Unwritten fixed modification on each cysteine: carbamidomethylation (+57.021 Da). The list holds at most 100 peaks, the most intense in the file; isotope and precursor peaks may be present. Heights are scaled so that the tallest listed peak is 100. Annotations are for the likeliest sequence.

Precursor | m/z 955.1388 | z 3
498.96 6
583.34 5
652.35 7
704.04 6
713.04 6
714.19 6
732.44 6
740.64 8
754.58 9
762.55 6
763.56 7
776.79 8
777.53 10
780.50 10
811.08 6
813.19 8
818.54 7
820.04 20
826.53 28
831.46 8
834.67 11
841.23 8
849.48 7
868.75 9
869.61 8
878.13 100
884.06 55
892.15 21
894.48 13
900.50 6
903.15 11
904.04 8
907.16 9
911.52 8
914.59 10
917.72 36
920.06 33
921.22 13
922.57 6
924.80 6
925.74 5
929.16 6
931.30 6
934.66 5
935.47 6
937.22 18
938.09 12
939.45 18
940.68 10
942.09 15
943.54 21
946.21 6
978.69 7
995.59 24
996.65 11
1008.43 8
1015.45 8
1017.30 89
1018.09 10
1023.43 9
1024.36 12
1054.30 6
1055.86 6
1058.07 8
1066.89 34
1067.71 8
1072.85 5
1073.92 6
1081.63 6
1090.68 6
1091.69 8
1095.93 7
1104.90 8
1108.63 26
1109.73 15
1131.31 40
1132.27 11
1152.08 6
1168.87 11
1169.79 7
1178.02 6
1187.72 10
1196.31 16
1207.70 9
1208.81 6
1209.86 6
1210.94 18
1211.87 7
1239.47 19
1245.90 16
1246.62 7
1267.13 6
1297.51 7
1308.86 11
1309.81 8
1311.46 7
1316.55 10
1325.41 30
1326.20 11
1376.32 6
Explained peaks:
y17++: 1017.30
y23+++: 884.06
y19++: 1131.31
y24+++: 917.72
y18++: 1066.89
y23++: 1325.41
y9: 1108.63
y8: 995.59
y15++: 892.15
b15-H2O++: 820.04
y21++: 1239.47
b22++: 1245.90
y9 13C: 1109.73
y7: 894.48
y8 13C: 996.65
y14++: 834.67
y11: 1308.86
y6: 780.50
y10: 1207.70
y19+++: 754.58
b8: 831.46
y11 13C: 1309.81
b12: 1311.46
y5: 652.35
y9-H2O: 1090.68
b7: 732.44
y10 13C: 1208.81
b13++: 713.04
b10: 1081.63
Proposed peptide: LTGDSEEVHIDDLMTVITNKYDNLK, 99%
Chemical formula: C123H199N31O45S
Monoisotopic mass: 2862.3957 Da
Explained intensity: 43%
Backbone bonds with an ion: 18 of 24
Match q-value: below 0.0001
Protein: Proline--tRNA ligase (proS, A6QGG3)
Species: Staphylococcus aureus
Precursor neutral mass: 2862.395 Da

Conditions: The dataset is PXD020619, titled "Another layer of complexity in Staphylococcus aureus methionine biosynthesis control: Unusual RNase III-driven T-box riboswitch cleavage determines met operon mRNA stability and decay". Sample origin: Staphylococcus aureus subsp. aureus str. Newman. Experimental condition: strain: Newman; material: cells; medium: chemically defined medium without methionine; treatment: methionine addition after methionine deprivation; dose: 10 mM methionine; time: 60 min after methionine addition; method: Orbitrap Elite, label-free. Digestion protease: trypsin. Fragmented by CID. Low-resolution MS/MS; allow 0.5 m/z on fragment masses.